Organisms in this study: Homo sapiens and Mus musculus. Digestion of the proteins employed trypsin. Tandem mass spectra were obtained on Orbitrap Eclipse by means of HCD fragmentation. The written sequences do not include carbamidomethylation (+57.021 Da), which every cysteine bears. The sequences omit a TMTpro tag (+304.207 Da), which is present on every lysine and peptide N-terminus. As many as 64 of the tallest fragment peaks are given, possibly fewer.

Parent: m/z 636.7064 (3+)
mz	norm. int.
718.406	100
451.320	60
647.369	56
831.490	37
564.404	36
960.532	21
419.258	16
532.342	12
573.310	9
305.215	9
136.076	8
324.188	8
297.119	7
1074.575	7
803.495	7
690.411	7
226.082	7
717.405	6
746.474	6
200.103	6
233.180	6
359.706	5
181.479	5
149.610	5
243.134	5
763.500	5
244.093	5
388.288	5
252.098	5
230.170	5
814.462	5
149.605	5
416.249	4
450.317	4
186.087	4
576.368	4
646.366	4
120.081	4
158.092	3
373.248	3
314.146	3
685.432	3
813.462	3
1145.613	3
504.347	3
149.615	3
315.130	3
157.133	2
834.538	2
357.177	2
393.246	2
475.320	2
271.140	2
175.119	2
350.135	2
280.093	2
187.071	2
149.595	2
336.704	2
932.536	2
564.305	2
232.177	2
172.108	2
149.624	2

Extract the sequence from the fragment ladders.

The 3+ precursor ion, m/z 636.7064, has neutral mass 1907.097 Da.

Series: y; read from: C-terminus; start: water plus a proton (19.018):
y1 451.320: +432.302 = K(+304.21)
y2 564.404: +113.084 = L/I
y4 763.500: +199.096 = perhaps A + Q (order unknown)
y5 834.538: +71.038 = A
Last y ion to whole peptide (MH+): 1073.57 = a stretch that the mass alone does not identify

Starting from a proton (1.007), the b series reads from the N-terminus:
b1 419.258: +418.251 = N with the terminal +304.21
b2 532.342: +113.084 = L/I
b3 647.369: +115.027 = D
b4 718.406: +71.037 = A
b5 831.490: +113.084 = L/I
b6 960.532: +129.042 = E
b7 1074.575: +114.043 = N
b8 1145.613: +71.038 = A

From these steps alone: NLDALENA(199.096 Da)LK. L = Leu or Ile.

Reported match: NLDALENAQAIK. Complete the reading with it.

QA weighs 199.096, for the gap of 199.096.
Calculated mass 1907.097 Da; observed 1907.097 Da.

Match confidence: very high
Peak annotations:
158.092,internal NA-CO
172.108,internal AQ-CO
186.087,internal NA
187.071,internal DA
200.103,internal AQ
226.082,internal EN-H2O
243.134,internal LE
244.093,internal EN
271.140,internal AQA
297.119,internal ENA-H2O
305.215,whole tag
314.146,internal NAQ
315.130,internal ENA
357.177,internal LEN
419.258,b1
451.320,y1
504.347,a2
532.342,b2
564.404,y2
647.369,b3
690.411,a4
718.406,b4
746.474,y4-NH3
763.500,y4
803.495,a5
814.462,b5-NH3
831.490,b5
834.538,y5
932.536,a6
960.532,b6
1074.575,b7
1145.613,b8